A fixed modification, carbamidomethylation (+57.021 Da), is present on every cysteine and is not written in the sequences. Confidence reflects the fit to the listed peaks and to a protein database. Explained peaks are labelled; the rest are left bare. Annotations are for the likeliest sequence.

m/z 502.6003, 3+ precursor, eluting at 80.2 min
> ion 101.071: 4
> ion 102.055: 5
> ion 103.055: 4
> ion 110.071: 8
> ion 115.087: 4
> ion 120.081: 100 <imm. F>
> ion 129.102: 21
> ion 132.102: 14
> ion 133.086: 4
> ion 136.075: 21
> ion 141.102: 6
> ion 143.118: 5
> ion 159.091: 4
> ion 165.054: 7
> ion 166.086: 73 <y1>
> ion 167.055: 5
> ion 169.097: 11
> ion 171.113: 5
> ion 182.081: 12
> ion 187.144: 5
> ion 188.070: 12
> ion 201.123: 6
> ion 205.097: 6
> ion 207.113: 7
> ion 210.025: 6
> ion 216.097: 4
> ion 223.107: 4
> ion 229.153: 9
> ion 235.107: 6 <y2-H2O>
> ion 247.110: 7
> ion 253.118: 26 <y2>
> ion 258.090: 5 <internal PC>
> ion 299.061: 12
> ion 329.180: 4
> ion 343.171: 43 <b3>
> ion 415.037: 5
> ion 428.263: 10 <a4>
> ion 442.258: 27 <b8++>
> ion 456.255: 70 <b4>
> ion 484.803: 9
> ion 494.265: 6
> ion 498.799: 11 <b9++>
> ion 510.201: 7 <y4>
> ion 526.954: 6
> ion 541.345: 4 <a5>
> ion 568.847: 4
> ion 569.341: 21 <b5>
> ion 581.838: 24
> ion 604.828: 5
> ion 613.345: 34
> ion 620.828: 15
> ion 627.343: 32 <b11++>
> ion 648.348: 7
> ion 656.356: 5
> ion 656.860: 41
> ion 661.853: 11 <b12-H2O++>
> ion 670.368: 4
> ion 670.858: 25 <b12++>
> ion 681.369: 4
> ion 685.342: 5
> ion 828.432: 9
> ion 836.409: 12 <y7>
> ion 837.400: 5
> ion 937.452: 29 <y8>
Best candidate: RADIITGRLPCSF (prob. 0.99)
PTMs: only the fixed ones
Chemical formula: C65H108N20O19S
Theoretical neutral mass: 1504.7820 Da
Matched intensity: 56%
Bonds covered: 8 of 12
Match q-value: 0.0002
Protein: Band 4.1-like protein 1 (EPB41L1, Q9H4G0)
Residues: 197-209
Taxon: Homo sapiens
Order not fixed by the main ion series: R1-D3, G7-R8, P10-C11

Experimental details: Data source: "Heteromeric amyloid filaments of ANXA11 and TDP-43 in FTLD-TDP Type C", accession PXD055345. Species sampled: Homo sapiens. Protein cleavage by chymotrypsin. Setup: Q Exactive Plus, HCD.